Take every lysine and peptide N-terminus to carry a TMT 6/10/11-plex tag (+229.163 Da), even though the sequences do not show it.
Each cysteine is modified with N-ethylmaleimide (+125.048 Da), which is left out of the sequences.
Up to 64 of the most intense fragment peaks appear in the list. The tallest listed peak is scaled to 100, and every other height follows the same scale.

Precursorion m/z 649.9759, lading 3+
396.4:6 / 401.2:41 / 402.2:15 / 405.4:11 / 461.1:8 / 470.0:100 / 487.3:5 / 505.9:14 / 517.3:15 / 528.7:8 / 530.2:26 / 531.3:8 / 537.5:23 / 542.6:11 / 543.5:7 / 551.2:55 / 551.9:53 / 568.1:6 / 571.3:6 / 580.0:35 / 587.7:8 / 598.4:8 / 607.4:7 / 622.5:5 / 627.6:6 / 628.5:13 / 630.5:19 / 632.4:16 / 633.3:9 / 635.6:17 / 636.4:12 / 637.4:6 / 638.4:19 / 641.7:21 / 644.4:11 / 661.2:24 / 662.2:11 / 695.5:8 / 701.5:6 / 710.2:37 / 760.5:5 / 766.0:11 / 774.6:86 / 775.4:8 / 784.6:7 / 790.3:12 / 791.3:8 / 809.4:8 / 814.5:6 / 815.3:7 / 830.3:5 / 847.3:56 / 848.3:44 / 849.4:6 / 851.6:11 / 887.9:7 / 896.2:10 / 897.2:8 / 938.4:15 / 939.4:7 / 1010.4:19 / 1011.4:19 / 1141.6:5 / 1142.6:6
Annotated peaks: y3 (401.2) | y3 isotope (402.2) | b6 2+ (405.4) | b7 2+ (470.0) | y8 2+ (505.9) | y4 (530.2) | y4 isotope (531.3) | b8 2+ or b3 (551.2) | b9 2+ (580.0) | b10 2+ (644.4) | y5 (661.2) | y5 isotope (662.2) | b5 (695.5) | b11 2+ (710.2) | b12 2+ (774.6) | y6 (790.3) | b6 (809.4) | y7-NH3 (830.3) | y7 (847.3) | b7 (938.4) | b7 isotope (939.4) | y8 (1010.4)
Likeliest peptide: HAIGSNEYGEMEPER, almost certain, 99%
PTMs: only the fixed ones
Elemental formula: C79[13C]4H127N22[15N]O29S
Monoisotopic mass: 1946.8995 Da
Error: +3.3 ppm
Intensity explained: 55%
Bonds covered: 8 of 14
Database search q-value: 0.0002
Source protein: [Pyruvate dehydrogenase [acetyl-transferring]]-phosphatase 2, mitochondrial (Pdp2, Q504M2)
Neutral mass: 1946.906 Da
Stretches of unproven order: H1-S5, P13-R15

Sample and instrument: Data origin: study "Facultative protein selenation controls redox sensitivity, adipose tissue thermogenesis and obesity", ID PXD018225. The sample is from Mus musculus. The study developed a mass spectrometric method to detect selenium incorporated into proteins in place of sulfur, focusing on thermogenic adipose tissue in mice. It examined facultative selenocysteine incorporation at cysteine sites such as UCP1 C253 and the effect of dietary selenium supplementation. Proteins were subjected to digestion with trypsin. Recorded with CID fragmentation (instrument: LTQ Orbitrap Velos). MS2 resolution: low (0.5 m/z tolerance).